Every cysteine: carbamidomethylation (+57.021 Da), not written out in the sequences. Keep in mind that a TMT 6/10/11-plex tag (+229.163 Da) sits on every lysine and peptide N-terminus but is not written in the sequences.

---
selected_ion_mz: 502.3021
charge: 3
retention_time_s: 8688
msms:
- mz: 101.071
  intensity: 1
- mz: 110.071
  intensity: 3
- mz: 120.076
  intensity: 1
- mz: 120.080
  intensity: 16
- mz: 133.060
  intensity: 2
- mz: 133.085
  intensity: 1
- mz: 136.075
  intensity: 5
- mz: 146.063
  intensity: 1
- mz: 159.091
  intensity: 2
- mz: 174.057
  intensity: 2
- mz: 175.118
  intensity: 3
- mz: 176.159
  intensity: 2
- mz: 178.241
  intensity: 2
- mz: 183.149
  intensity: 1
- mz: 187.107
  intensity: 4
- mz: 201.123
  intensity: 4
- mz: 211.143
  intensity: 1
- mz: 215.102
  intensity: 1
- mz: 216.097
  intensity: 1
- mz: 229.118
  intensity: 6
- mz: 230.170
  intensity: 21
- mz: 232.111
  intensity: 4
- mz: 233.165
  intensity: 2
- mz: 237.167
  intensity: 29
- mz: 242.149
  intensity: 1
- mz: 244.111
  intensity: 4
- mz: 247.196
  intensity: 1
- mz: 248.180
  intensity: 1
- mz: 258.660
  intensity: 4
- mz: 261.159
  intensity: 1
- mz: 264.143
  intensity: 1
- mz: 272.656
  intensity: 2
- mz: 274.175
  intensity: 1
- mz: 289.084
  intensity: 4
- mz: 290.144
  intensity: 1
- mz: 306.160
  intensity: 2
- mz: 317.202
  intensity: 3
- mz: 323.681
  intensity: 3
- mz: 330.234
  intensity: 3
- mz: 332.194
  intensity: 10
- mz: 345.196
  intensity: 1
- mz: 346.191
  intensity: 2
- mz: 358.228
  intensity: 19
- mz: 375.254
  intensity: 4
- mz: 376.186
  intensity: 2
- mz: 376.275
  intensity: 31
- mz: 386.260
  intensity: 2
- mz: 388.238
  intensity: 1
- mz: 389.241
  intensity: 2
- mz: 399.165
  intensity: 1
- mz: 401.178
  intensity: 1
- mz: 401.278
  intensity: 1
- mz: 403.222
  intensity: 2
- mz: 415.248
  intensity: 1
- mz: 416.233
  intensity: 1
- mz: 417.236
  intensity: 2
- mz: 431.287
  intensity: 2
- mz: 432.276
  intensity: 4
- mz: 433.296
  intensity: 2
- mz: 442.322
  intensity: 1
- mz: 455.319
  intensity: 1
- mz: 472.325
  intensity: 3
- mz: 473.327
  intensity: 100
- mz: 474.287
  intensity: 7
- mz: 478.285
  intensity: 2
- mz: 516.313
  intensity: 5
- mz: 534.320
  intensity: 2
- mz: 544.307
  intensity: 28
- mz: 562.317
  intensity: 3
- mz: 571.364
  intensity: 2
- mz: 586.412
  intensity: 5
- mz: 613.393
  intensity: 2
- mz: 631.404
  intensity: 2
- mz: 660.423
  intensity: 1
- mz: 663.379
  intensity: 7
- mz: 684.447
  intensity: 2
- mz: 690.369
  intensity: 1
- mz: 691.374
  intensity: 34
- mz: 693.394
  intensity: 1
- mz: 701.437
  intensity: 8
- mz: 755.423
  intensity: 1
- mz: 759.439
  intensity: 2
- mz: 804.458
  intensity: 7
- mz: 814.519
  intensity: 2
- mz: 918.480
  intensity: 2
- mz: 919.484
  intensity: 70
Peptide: QWFLDLPK
Assignment confidence: 99%
Modifications: only the fixed ones
Share of listed intensity explained: 75%
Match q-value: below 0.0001
Organism: Felis catus
Neutral mass: 1503.884 Da
Stretches of unproven order: none
Ion assignments: imm Q (101.071) | imm F (120.080) | imm W (159.091) | int. LP-CO (183.149) | int. LD-CO (201.123) | int. LP (211.143) | int. LD (229.118) | intact tag (230.170) | int. FL-CO (233.165) | y2 2+ (237.167) | int. FL (261.159) | a1 (330.234) | b1 (358.228) | int. FLD (376.186) | y1 (376.275) | y2-H2O (455.319) | y2 (473.327) | a2 (516.313) | b2 (544.307) | y3 (586.412) | a3 (663.379) | b3 (691.374) | y4 (701.437) | b4 (804.458) | y5 (814.519) | b5 (919.484)

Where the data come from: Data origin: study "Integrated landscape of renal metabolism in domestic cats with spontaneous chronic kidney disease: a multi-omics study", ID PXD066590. In terms of species, the sample is from Felis catus. Enzyme used for proteolysis: trypsin. Acquisition was done on Orbitrap Fusion Lumos.